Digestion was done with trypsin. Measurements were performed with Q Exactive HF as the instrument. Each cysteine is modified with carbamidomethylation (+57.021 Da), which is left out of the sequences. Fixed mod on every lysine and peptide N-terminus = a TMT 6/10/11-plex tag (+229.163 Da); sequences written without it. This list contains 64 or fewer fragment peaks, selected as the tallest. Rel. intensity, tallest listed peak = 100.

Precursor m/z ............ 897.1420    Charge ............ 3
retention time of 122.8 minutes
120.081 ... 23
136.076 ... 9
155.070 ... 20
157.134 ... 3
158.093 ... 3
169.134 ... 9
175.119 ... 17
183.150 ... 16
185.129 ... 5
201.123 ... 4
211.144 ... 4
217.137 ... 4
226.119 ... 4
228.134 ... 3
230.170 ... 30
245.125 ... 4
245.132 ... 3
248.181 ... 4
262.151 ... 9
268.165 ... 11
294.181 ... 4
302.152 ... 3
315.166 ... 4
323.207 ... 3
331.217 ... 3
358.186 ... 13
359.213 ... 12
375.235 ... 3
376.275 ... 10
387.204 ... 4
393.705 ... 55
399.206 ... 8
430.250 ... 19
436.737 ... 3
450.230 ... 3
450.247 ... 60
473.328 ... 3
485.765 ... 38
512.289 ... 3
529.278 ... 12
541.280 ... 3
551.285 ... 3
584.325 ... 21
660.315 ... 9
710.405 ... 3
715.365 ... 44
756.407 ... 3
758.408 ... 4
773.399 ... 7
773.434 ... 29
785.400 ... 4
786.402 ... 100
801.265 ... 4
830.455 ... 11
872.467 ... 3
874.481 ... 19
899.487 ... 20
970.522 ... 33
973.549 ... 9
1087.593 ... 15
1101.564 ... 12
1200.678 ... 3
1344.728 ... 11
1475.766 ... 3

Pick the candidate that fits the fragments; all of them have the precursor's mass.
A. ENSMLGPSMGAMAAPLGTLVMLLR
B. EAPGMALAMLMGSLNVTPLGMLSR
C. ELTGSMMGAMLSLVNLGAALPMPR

B
In terms of matched b and y ions, the counts are 2 for A, 18 for B and 2 for C.

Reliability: very strong, 99%
Peak assignments: AL-CO internal 157.134 | y(1)-NH3 158.093 | y(1) 175.119 | PL-CO internal 183.150 | AL internal 185.129 | SL internal 201.123 | PL internal 211.144 | APG internal 226.119 | LN internal 228.134 | cleaved tag 230.170 | y(2)-NH3 245.125 | y(4)-NH3++ 245.132 | y(2) 262.151 | PLG internal 268.165 | LMG internal 302.152 | SLN internal 315.166 | a(1) 331.217 | b(1) 359.213 | y(3) 375.235 | MALA internal 387.204 | PLGM internal 399.206 | b(2) 430.250 | PLGML internal 512.289 | PGMALA internal 541.280 | b(4) 584.325 | b(5) 715.365 | y(7)-NH3 756.407 | a(6) 758.408 | y(7) 773.434 | b(6) 786.402 | y(8) 874.481 | b(7) 899.487 | b(8) 970.522 | y(9) 973.549 | y(10) 1087.593 | b(9) 1101.564 | y(11) 1200.678 | y(13) 1344.728 | y(14) 1475.766